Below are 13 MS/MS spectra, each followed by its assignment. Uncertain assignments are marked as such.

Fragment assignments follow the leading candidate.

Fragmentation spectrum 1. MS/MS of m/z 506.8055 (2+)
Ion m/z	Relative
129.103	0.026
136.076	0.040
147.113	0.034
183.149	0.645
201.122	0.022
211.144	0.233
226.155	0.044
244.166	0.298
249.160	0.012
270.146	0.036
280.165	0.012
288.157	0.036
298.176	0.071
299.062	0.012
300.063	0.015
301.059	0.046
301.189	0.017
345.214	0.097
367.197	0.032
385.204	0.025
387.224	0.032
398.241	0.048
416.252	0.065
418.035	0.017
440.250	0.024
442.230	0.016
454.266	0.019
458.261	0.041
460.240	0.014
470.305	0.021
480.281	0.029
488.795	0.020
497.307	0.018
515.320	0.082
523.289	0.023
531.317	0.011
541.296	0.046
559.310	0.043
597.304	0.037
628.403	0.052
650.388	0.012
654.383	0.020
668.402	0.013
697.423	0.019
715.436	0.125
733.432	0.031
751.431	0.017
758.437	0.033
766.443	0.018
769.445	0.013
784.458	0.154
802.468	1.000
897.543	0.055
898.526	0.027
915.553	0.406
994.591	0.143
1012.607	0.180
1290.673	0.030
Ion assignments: nothing assigned
Likeliest peptide: no confident match

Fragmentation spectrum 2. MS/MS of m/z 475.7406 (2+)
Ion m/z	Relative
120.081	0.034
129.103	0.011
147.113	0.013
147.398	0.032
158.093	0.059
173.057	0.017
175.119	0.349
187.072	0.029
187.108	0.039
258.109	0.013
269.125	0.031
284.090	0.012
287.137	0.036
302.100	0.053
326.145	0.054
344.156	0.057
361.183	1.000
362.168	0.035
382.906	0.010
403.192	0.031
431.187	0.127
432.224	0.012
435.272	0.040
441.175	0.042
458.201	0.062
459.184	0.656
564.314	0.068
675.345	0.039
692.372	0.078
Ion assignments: nothing assigned
Likeliest peptide: unassigned

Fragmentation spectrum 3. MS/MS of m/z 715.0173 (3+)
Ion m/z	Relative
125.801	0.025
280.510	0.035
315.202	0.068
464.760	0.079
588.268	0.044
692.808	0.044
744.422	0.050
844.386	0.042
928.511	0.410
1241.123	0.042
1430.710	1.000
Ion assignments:
928.511 y9
464.760 y9^2+
744.422 y7
Likeliest peptide: GGGKAESGQASGNNPSGLNEAIK [60%]

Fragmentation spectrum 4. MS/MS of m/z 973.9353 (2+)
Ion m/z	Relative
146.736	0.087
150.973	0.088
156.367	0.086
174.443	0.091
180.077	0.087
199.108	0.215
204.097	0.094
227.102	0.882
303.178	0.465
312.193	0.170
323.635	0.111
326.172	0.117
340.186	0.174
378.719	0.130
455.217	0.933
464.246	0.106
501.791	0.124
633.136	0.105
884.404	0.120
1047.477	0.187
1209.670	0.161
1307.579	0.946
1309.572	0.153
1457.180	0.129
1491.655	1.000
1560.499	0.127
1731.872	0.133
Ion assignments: nothing assigned
Likeliest peptide: no peptide assigned

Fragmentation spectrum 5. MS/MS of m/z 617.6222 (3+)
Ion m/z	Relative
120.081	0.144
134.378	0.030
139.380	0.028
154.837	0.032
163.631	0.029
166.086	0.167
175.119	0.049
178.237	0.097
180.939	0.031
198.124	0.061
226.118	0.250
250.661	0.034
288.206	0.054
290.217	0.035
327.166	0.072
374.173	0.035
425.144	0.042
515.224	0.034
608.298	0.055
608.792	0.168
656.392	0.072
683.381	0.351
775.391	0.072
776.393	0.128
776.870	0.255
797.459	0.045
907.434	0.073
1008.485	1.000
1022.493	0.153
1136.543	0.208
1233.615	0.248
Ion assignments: nothing assigned
Likeliest peptide: unknown

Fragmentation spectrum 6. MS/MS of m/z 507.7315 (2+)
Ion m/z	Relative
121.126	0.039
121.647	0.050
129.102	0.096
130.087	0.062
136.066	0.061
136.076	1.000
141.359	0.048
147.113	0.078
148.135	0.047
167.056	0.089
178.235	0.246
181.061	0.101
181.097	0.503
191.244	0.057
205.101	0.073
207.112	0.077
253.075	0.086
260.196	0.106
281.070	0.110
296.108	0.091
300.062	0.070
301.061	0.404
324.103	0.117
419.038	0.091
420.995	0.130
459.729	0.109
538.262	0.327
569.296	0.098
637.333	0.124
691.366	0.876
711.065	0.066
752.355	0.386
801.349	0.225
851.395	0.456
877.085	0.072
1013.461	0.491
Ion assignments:
136.076 immonium Y
691.366 y6
851.395 y7
324.103 b2
260.196 y2
129.102 y1-H2O
296.108 a2
147.113 y1
130.087 y1-NH3
Likeliest peptide: YC(+57.02)STQDLK [65%]

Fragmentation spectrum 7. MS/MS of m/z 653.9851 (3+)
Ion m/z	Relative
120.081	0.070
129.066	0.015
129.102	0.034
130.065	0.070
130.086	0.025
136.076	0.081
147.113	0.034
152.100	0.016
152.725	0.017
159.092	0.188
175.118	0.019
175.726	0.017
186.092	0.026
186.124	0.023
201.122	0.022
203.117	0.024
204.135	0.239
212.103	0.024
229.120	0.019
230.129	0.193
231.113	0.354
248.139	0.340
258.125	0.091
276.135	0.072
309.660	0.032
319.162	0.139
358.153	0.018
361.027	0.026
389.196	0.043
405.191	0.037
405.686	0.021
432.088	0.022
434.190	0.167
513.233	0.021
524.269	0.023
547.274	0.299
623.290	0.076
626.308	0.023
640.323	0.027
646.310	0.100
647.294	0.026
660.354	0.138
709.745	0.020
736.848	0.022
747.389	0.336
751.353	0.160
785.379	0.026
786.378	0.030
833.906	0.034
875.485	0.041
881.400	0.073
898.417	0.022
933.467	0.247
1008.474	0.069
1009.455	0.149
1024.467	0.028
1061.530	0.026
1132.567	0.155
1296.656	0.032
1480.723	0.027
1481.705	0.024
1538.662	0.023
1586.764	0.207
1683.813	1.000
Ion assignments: nothing assigned
Likeliest peptide: no peptide assigned

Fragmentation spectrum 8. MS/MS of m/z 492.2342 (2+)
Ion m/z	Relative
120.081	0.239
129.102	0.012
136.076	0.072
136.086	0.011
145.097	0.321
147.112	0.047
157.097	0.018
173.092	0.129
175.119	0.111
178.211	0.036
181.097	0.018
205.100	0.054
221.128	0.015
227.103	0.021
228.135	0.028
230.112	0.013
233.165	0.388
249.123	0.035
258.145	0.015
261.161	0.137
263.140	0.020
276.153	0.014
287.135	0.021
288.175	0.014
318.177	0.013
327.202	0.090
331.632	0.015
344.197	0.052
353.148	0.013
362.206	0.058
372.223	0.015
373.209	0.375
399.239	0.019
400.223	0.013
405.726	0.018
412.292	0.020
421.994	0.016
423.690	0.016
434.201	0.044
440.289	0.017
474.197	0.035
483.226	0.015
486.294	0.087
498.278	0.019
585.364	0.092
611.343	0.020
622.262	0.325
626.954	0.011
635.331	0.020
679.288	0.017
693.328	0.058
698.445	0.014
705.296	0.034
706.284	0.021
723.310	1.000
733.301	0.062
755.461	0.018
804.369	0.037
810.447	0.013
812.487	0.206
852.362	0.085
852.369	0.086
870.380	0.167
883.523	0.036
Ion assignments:
723.310 y7
233.165 a2
622.262 y6
120.081 immonium F
870.380 y8
261.161 b2
175.119 y1
852.369 y8-H2O
362.206 b3
344.197 b3-H2O
434.201 y4
474.197 y5-NH3
249.123 int(FT)
705.296 y7-H2O
706.284 y7-NH3
483.226 prec-H2O^2+
221.128 int(FT-CO)
Likeliest peptide: LFTMGSGDR [85%]
Mods: none | Error: -0.4 ppm | Intensity explained: 55% | Protein match: Ubiquitin conjugation factor E4 B (LOC113507644, A0A7E5X0Y2) | Order not shown by the fragments: M4-G5, S6-D8

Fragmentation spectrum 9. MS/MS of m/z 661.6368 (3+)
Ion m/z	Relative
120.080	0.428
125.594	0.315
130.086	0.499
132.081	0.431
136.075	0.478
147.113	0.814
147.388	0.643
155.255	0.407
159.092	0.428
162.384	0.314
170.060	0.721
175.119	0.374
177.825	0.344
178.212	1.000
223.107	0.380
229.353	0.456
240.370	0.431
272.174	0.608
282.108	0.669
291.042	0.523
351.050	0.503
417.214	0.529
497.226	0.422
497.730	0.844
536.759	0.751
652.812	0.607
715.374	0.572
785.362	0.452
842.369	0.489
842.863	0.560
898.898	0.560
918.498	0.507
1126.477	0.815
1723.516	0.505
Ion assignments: nothing assigned
Likeliest peptide: no peptide assigned

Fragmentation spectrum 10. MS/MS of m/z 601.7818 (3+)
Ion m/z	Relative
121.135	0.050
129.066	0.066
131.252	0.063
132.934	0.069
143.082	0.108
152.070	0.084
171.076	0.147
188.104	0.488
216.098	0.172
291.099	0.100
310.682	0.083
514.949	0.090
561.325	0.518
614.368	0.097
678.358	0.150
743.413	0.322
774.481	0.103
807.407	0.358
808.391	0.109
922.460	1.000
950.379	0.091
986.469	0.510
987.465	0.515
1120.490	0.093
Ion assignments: nothing assigned
Likeliest peptide: not identified

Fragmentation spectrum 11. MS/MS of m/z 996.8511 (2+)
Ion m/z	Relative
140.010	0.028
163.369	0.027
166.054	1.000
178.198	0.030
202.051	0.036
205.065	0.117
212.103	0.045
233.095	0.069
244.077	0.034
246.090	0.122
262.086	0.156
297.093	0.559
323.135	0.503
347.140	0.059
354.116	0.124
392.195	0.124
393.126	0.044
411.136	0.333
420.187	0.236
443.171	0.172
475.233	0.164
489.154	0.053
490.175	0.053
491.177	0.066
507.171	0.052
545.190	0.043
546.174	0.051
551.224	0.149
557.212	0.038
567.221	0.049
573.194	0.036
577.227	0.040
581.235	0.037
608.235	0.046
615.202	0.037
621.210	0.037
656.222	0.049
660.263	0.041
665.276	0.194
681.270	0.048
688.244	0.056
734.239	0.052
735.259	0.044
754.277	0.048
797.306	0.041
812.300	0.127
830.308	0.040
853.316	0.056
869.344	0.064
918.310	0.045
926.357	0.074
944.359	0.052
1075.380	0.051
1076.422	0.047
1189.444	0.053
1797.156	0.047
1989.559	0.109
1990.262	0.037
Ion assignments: nothing assigned
Likeliest peptide: unidentified

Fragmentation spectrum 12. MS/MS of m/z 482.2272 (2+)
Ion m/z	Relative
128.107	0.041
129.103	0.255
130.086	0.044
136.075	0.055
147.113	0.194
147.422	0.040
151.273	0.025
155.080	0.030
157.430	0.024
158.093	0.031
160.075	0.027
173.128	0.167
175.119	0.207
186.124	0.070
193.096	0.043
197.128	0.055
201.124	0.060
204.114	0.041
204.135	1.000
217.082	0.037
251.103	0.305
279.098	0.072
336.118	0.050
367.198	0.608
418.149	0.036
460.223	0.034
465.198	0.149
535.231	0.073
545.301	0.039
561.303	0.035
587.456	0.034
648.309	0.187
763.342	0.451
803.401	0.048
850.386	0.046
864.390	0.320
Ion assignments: nothing assigned
Likeliest peptide: none found

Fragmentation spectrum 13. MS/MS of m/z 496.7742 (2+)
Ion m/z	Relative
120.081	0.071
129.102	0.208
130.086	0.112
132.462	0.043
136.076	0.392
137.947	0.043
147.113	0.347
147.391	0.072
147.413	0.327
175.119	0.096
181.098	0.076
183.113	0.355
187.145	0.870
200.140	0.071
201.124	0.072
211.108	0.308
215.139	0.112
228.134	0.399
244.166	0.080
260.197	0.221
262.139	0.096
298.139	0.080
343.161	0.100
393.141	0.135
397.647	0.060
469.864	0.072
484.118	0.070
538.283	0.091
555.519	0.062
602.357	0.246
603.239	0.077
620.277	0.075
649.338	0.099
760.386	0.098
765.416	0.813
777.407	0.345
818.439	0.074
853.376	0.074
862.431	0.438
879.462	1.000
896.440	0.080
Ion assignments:
879.462 y7
765.416 y6
862.431 y7-NH3
228.134 b2
136.076 immonium Y
147.113 y1
211.108 b2-NH3
602.357 y5
260.197 y2
129.102 y1-H2O
393.141 int(NYD)
130.086 y1-NH3
343.161 int(DNI)
244.166 y4^2+
603.239 b5-NH3
620.277 b5
200.140 a2
Likeliest peptide: LNYDNILK [98%]
Mods: none | Error: +0.0 ppm | Intensity explained: 59% | Order not shown by the fragments: none

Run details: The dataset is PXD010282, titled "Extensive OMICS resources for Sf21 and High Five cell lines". Organisms in this study: Spodoptera frugiperda and Trichoplusia ni. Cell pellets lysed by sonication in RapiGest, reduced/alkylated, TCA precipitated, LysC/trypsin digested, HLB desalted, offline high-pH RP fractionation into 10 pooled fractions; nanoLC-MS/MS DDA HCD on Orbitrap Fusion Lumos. Digest: trypsin. Note that fragments of known charge are reported as if singly charged.